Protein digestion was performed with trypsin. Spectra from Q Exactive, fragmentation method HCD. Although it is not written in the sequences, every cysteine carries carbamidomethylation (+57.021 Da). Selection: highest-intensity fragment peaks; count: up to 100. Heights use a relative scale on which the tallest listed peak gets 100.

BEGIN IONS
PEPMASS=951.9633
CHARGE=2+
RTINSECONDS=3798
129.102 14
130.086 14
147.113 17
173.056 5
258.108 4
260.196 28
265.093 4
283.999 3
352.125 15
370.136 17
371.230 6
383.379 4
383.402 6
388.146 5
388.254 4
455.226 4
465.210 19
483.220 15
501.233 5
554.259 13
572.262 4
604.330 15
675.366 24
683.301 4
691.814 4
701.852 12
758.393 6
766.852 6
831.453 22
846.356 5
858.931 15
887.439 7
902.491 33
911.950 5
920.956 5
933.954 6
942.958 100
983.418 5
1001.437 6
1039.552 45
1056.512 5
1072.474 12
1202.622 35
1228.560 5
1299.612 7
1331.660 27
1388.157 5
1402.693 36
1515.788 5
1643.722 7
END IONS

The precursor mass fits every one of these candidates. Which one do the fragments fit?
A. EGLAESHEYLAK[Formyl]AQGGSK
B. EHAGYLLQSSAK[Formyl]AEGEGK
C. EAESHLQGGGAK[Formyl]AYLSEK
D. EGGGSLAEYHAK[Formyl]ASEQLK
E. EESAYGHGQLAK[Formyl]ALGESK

Candidate D. Number of matched b and y ions: 3 for A, 2 for B, 3 for C, 24 for D and 7 for E.

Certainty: 90%
Assignments:
147.113,y1
260.196,y2
388.254,y3
604.330,y5
675.366,y6
831.453,y7
902.491,y8
1039.552,y9
1202.622,y10
1331.660,y11
1402.693,y12
701.852,y12++
1515.788,y13
758.393,y13++
858.931,y16++
887.439,y17++
388.146,b5
501.233,b6
572.262,b7
1001.437,b10
1072.474,b11
1228.560,b12
1299.612,b13
1643.722,b16
129.102,y1-H2O
130.086,y1-NH3
371.230,y3-NH3
370.136,b5-H2O
483.220,b6-H2O
554.259,b7-H2O
683.301,b8-H2O
846.356,b9-H2O
983.418,b10-H2O
942.958,precursor-H2O++
258.108,int. EQ